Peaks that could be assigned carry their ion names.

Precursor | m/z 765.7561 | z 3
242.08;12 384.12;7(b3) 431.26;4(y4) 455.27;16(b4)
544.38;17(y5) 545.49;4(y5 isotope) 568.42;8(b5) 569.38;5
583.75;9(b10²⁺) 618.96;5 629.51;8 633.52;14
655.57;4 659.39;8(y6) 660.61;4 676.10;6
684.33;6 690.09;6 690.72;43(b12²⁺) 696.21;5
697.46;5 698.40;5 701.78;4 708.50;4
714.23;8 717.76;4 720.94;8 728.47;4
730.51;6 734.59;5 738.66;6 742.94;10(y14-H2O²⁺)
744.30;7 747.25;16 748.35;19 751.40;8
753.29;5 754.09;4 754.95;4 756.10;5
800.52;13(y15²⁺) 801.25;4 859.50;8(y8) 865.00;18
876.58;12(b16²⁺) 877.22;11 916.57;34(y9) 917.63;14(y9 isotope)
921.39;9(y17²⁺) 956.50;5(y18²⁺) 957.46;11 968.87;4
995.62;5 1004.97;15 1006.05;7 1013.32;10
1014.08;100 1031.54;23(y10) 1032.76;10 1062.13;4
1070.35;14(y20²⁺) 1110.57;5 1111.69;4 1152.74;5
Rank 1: (+57.02)-VLNALKPEKDVDGVTDINLGK (90%)
Modifications: carbamidomethylation on the N-terminus | Chemical formula: C100H171N27O34 | Monoisotopic mass: 2294.2482 Da | Error: -0.7 ppm | Intensity explained: 38% | Bond coverage: 12 of 20 | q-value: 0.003 | Source protein: Monofunctional C1-tetrahydrofolate synthase, mitochondrial (Mthfd1l, Q3V3R1) | Taxon: Mus musculus | Precursor neutral mass: 2294.246 Da | Stretches of unproven order: L2-N3, P7-D10, V14-T15, N18-K21

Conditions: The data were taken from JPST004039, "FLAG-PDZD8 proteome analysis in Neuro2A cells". The analysed material came from Mus musculus. Recorded for this sample: strain: Neuro2A; material: cells; extract: anti-FLAG immunoprecipitate. Protease: trypsin. Instrument = LTQ Orbitrap. Low-resolution MS/MS; allow 0.5 m/z on fragment masses.